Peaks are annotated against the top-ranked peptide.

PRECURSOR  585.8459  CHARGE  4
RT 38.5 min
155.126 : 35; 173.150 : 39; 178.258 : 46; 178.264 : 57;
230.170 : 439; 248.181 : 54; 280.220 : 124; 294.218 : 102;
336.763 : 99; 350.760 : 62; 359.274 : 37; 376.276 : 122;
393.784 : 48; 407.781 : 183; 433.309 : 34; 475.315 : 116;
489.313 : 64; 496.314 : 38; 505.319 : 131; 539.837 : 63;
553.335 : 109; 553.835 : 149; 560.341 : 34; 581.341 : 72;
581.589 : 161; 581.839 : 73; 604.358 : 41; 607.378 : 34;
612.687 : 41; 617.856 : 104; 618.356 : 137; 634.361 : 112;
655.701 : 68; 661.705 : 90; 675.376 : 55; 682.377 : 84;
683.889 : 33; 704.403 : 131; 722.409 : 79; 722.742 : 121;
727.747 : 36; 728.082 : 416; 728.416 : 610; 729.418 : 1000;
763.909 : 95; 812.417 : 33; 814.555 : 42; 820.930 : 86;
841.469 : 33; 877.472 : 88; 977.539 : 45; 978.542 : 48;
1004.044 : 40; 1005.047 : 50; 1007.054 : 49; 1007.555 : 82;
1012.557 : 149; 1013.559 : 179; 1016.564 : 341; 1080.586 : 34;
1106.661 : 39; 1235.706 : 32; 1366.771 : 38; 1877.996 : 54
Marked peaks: y1+ +K(tmt) 376.276; y2+ +E 505.319; y3+ +E 634.361; y4++ +K(tmt) 496.314; y5++ +N 553.335; y6++ +E 617.856; y7++ +E 682.377; y8++ +Y 763.909; y9++ +N 820.930; y10++ +L 877.472; b1++ +(tmt)-K(tmt) 294.218; b2++ +L 350.760; b3+ +N 814.555; b3++ 407.781; b4++ +Y 489.313; b5+ +E 1106.661; b5++ 553.835; b6+ +E 1235.706; b6++ 618.356; b7++ +N 675.376; b9+++ +K(tmt)E 612.687; b10+++ +E 655.701; y9-NH3++ 812.417; p-H2O++++ 581.341; p-NH3++++ 581.589; whole tag 230.170; p-NH3++++ iso1 581.839
Candidates:
1. (tmt)-K(tmt)LNYEENK(tmt)EEK(tmt) 0.99
Modifications: a TMT 6/10/11-plex tag on the N-terminus, a TMT 6/10/11-plex tag on K1, a TMT 6/10/11-plex tag on K8 and a TMT 6/10/11-plex tag on K11; Bond coverage: 10 of 10; Protein: Structural maintenance of chromosomes protein (Smc2, A0A9J7JAN7); Location: 467-477; Neutral mass: 2339.354 Da; Order taken from the database: none

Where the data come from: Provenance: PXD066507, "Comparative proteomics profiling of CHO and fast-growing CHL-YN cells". The biological source of the sample is Cricetulus griseus. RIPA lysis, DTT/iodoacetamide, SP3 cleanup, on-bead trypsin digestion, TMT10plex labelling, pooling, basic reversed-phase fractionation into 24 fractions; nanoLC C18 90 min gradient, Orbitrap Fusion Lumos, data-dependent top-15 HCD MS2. Experimental condition: tmt channels: CHO-K1-IgG cells, CHL-YN-IgG cells, lung tissue (triplicates); fraction: 12. Proteins were digested with trypsin. The measurements used Orbitrap Fusion Lumos as the mass spectrometer and HCD for fragmentation.